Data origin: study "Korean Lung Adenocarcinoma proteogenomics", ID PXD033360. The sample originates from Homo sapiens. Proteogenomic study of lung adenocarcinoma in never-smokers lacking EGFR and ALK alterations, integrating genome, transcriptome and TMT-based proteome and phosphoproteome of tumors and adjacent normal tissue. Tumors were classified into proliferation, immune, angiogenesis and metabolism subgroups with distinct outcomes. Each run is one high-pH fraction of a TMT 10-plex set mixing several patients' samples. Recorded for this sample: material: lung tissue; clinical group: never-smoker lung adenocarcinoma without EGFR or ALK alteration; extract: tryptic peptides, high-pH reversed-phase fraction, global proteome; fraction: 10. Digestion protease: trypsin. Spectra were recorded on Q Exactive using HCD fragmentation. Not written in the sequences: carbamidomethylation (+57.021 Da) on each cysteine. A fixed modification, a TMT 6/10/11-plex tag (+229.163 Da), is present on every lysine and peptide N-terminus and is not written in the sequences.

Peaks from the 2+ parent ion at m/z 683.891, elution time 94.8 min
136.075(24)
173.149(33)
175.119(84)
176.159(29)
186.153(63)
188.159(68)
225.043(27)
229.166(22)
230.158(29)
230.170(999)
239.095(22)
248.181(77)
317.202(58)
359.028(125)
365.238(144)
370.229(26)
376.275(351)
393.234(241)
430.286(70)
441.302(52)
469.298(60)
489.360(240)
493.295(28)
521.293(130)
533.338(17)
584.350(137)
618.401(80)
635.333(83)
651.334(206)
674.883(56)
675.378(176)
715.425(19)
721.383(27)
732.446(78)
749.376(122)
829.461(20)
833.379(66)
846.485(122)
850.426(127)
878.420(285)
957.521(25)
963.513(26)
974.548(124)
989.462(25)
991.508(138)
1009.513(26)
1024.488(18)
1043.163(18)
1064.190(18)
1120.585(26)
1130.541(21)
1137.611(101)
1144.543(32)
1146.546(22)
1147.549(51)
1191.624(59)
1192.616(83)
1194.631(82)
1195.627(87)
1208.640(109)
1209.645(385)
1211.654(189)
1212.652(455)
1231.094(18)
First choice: YQNNEIK (confident, 99%)
Modified residues: only the fixed ones; Calculated mass: 1365.7658 Da; Cleavages seen: 6 of 6; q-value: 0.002; Protein match: Apolipoprotein B-100 (APOB, P04114); Position in protein: 1831-1837; Taxon: Homo sapiens; Order taken from the database: none
Fragment matches:
* 230.17 = whole tag
* 376.28 = y1
* 878.42 = b5
* 393.23 = b1
* 489.36 = y2
* 675.38 = parent-NH3++
* 365.24 = a1
* 991.51 = b6
* 521.29 = b2
* 850.43 = a5
* 974.55 = y6
* 846.49 = y5
* 749.38 = b4
* 635.33 = b3
* 618.40 = y3
* 732.45 = y4
* 674.88 = parent-H2O++
* 493.30 = a2
* 721.38 = a4
* 963.51 = a6
* 957.52 = y6-NH3
* 136.08 = imm(Y)
* 829.46 = y5-NH3
* 715.43 = y4-NH3